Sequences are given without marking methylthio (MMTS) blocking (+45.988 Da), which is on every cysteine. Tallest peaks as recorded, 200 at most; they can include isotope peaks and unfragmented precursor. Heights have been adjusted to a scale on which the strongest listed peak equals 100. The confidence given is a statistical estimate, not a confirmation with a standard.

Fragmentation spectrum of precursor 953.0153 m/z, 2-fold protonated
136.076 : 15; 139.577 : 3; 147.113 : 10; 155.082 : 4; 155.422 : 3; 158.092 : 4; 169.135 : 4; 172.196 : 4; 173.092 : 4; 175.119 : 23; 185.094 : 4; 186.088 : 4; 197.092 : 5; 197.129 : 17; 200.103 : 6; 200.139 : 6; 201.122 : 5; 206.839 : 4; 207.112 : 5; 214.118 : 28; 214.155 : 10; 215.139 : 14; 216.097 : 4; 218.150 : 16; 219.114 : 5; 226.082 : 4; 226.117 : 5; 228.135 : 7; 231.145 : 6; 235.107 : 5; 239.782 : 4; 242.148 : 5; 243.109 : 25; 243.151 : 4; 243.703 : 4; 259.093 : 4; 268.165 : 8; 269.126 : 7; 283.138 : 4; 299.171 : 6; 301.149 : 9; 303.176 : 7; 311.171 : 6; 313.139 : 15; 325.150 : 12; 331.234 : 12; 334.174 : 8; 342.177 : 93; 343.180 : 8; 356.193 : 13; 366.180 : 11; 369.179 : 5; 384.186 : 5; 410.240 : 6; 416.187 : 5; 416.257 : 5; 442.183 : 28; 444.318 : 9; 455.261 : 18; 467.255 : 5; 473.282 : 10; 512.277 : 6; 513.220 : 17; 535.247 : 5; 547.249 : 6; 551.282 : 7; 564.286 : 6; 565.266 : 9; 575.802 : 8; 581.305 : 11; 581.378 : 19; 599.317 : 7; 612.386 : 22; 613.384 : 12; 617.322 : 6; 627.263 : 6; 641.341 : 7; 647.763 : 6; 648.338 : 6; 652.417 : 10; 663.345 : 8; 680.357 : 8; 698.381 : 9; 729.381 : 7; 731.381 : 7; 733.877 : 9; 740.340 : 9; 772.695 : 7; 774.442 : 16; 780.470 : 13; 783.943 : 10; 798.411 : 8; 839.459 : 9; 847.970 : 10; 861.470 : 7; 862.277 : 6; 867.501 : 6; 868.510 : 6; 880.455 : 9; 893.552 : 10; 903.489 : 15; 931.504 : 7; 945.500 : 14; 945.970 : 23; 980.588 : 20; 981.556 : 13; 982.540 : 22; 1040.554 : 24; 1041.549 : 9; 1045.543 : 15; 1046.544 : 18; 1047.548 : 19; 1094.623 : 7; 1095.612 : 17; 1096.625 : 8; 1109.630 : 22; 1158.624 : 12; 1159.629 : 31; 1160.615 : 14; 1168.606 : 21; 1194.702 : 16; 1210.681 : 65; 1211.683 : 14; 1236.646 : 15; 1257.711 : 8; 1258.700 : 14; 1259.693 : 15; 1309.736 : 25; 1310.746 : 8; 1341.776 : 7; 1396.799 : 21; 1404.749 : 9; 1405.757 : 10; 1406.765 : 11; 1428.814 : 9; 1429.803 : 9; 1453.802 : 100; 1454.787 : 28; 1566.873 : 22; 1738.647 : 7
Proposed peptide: ITAQSFVINAM(ox)TPVLQR
Conf.: probable
PTMs: oxidation on M11; Elemental formula: C84H141N23O25S; Precursor mass error: -1.5 ppm; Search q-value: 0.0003
What each peak is: 158.09 y1-NH3, 175.12 y1, 197.13 b2-H2O, 215.14 b2, 268.17 b3-H2O, 303.18 y2, 416.26 y3, 612.39 y5, 613.38 y5 13C, 648.34 b6, 729.38 b7-H2O, 867.50 y8-CH4SO, 868.51 y8-CH4SO 13C, 931.50 y8, 1045.54 y9, 1046.54 y9 13C, 1047.55 y9 13C2, 1158.62 y10, 1257.71 y11, 1404.75 y12, 1405.76 y12 13C, 1406.77 y12 13C2

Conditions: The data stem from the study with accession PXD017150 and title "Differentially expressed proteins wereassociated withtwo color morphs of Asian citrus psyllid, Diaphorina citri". Sample source (organism): Diaphorina citri. Proteolysis: trypsin. Spectra from Q Exactive.